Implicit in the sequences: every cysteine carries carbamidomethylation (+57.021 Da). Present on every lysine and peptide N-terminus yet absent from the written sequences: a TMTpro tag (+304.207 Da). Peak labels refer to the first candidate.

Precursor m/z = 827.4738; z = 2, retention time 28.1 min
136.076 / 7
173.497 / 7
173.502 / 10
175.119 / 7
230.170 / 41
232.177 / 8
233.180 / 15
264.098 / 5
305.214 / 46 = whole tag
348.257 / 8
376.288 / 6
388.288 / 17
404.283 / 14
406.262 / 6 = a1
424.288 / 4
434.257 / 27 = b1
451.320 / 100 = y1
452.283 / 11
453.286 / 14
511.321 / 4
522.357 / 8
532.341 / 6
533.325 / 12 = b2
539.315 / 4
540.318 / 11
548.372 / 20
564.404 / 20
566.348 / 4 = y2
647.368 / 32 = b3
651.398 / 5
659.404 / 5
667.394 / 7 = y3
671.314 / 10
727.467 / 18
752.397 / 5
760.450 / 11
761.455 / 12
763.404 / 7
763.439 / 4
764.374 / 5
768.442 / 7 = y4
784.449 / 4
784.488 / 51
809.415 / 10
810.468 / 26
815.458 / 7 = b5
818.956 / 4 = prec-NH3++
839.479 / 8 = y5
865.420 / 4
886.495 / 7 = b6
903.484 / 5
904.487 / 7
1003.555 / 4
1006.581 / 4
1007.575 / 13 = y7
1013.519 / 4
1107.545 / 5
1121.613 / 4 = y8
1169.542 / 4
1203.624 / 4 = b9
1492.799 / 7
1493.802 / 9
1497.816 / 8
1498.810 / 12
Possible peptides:
1) EVNPAATTDK (confidence 90%)
Mods: only the fixed ones; Chemical formula: C59[13C]14H122N14[15N]4O24; Precursor mass error: +6.0 ppm; Backbone bonds with an ion: 8 of 9; Protein match: Ras association domain-containing protein 5 (Rassf5, O35141)

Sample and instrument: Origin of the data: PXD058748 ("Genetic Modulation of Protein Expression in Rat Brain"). The sample under study is from Rattus norvegicus. Experimental condition: material: whole brain. The digesting enzyme was trypsin. Peptides were fragmented with HCD and the spectra were recorded on Orbitrap Fusion.